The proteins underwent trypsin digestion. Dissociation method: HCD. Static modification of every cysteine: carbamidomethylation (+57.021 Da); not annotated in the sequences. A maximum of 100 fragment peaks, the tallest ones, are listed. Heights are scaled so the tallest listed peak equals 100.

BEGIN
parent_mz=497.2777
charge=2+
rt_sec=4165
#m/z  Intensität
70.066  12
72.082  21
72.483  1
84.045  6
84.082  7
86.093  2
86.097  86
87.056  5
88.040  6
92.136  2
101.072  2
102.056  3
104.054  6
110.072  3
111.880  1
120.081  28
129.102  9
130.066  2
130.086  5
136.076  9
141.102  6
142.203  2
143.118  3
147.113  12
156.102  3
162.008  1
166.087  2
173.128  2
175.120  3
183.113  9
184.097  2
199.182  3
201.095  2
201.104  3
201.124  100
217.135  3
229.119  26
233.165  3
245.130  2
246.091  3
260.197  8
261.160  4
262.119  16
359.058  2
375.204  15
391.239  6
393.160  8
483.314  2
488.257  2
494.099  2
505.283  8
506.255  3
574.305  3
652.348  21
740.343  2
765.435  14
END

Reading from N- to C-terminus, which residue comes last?
Lysine, K.

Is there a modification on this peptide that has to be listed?
Nope.

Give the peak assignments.
y1 = 147.11, y2 = 260.20, y3 = 391.24, y4 = 505.28, y5 = 652.35, y6 = 765.44, b2 = 229.12, y1-H2O = 129.10, y1-NH3 = 130.09, y4-NH3 = 488.26, a1 = 88.04, a2 = 201.12, internal LF-CO = 233.17, internal NM = 246.09, internal LF = 261.16, internal FN = 262.12, internal LFN = 375.20, internal FNM = 393.16, imm K-NH3 = 84.08, imm L/I = 86.10, imm N = 87.06, imm M = 104.05, imm F = 120.08

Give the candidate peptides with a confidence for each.
DLLFNMLK, secure, 99%

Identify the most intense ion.
m/z 201.124, ion a2, the first 2 residues (DL), charge 1+, minus CO.

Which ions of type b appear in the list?
b2.